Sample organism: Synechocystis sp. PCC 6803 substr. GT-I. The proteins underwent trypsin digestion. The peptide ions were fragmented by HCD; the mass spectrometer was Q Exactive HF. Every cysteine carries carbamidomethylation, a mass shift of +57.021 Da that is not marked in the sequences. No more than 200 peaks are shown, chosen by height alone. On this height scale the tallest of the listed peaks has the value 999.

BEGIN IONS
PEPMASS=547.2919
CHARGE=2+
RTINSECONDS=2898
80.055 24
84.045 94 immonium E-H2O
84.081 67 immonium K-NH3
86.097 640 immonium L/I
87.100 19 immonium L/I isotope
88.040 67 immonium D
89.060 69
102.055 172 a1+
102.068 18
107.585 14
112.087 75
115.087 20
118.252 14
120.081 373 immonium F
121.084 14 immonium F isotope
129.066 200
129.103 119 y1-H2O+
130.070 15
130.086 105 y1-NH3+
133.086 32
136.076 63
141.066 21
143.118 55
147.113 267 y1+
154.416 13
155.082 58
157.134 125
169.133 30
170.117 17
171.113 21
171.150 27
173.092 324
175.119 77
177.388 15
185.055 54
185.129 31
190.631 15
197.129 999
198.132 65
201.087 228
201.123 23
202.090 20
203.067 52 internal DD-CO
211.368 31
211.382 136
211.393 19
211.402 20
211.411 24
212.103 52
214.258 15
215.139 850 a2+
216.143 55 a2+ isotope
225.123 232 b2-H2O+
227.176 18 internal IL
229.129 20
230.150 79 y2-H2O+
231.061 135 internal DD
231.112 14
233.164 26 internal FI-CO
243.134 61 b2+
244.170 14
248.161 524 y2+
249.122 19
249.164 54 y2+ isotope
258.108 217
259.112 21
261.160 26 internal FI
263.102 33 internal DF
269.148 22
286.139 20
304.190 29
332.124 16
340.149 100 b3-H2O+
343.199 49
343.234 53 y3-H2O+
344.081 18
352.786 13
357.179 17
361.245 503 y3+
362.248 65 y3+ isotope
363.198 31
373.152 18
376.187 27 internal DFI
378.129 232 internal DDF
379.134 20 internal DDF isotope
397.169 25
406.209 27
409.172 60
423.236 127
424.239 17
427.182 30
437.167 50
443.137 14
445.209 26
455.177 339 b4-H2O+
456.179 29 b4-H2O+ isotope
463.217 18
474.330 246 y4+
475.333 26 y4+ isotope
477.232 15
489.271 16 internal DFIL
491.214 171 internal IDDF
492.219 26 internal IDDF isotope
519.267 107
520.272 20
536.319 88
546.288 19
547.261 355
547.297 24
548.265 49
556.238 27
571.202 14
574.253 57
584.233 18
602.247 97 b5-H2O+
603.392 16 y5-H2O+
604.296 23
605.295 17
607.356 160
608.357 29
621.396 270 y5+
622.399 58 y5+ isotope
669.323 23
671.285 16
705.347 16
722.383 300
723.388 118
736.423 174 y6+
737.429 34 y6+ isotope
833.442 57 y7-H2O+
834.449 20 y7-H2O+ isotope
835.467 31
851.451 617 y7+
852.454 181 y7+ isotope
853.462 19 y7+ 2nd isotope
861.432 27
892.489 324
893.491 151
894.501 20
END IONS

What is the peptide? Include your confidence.
- EIDDFILTK, very high
Likely interfering peptide: AEGLDAIFTR (2+, m/z 546.79): 175.119 = y1+, 201.087 = b2+, 258.108 = b3+, 423.236 = y3+, 536.319 = y4+, 607.356 = y5+, 722.383 = y6+, 835.467 = y7+, 892.489 = y8+